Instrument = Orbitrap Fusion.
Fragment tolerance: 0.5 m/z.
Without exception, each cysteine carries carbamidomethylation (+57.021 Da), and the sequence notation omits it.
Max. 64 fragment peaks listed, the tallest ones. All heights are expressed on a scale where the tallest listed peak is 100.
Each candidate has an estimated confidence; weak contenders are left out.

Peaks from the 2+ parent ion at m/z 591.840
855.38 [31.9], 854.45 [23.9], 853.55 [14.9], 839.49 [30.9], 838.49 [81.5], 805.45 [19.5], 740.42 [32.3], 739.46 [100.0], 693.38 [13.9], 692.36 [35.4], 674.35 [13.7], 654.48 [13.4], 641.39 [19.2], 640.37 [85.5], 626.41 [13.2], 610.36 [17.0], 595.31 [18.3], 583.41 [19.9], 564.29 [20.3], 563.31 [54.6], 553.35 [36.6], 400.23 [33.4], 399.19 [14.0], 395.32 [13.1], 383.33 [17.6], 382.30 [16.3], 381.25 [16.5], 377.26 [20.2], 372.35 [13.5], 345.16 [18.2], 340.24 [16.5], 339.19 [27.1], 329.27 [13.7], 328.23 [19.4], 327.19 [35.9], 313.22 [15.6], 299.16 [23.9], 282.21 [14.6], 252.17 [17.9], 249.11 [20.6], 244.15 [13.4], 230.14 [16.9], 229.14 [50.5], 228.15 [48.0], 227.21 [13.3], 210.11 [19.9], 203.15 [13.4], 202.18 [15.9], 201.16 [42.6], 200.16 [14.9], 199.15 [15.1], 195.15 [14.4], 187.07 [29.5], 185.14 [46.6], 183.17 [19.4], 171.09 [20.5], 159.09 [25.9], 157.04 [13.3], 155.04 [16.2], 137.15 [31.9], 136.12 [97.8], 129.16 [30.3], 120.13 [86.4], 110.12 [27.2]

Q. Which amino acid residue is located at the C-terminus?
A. R (arginine).

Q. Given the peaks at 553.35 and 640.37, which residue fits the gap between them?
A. gap=87.02; residue=serine (S); residue mass=87.03

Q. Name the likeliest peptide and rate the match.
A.
1) ASSVVVSGTPIR[+10.0083] (confidence 0.99)

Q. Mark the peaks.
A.
| m/z | ion |
|---|---|
| 159.09 | b2 |
| 185.14 | y1 |
| 228.15 | b3-H2O |
| 327.19 | b4-H2O |
| 345.16 | b4 |
| 377.26 | y3-H2O |
| 395.32 | y3 |
| 553.35 | y5 |
| 640.37 | y6 |
| 641.39 | y6 iso1 |
| 739.46 | y7 |
| 740.42 | y7 iso1 |
| 838.49 | y8 |
| 839.49 | y8 iso1 |

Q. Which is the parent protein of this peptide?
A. Fumarylacetoacetase (FAH, P16930), residues 163 to 174.

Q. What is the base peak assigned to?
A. The ion at m/z 739.46 is y7, corresponding to the last 7 residues (VSGTPIR), charge 1+.